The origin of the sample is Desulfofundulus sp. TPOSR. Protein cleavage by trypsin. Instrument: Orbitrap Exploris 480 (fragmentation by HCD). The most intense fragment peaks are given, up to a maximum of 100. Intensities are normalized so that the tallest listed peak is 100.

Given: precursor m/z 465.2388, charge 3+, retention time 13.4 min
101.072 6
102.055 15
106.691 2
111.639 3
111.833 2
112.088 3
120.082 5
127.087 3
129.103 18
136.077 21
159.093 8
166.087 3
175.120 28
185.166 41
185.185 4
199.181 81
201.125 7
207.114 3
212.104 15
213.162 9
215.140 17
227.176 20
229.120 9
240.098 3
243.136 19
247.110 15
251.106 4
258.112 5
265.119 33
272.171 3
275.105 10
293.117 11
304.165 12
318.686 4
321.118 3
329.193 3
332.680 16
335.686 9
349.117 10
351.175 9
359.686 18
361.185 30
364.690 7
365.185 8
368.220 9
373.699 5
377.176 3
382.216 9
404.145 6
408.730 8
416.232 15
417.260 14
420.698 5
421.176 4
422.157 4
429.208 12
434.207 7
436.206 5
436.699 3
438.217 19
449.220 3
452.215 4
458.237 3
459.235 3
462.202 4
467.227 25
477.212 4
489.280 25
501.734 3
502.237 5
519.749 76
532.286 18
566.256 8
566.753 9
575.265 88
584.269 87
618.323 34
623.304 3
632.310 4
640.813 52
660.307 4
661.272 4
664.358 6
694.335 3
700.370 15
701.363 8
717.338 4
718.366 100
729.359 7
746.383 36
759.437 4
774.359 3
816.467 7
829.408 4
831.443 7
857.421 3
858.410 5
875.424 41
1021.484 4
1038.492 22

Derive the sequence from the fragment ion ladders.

The neutral mass calculated from the precursor m/z 465.2388 and charge 3+ is 1392.695 Da.

y series, read from the C-terminus, starting from water plus a proton (19.018):
y1 175.120: +156.102 = R
y2 304.165: +129.045 = E
y3 361.185: +57.020 = G
y4 489.280: +128.095 = K
y5 618.323: +129.043 = E
y6 746.383: +128.060 = Q
y7 875.424: +129.041 = E
y8 1038.492: +163.068 = Y
Delta mass, final y ion to intact peptide (MH+): 355.21 = an unassigned stretch

What the steps support is [gap 355.21]YEQEKGER; they leave the rest open.

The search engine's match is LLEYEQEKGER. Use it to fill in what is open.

355.21 = LLE (calculated 355.211)
Peptide mass: 1392.689 Da (calculated).

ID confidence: very strong, 99%
Peak annotations: 101.072: Q immonium, 102.055: E immonium, 112.088: R-NH3 immonium, 136.077: Y immonium, 175.120: y1+, 199.181: a2+, 215.140: internal LE-CO, 227.176: b2+, 240.098: internal EQ-H2O, 243.136: internal LE, 258.112: internal EQ, 265.119: internal EY-CO, 275.105: internal EY-H2O, 293.117: internal EY, 304.165: y2+, 361.185: y3+, 364.690: y6-H2O++, 365.185: y6-NH3++, 373.699: y6++, 404.145: internal EYE-H2O, 421.176: internal YEQ, 422.157: internal EYE, 429.208: y7-H2O++, 438.217: y7++, 459.235: p-H2O+++, 489.280: y4+, 519.749: y8++, 575.265: y9-H2O++, 584.269: y9++, 618.323: y5+, 640.813: y10++, 729.359: y6-NH3+, 746.383: y6+, 857.421: y7-H2O+, 875.424: y7+, 1038.492: y8+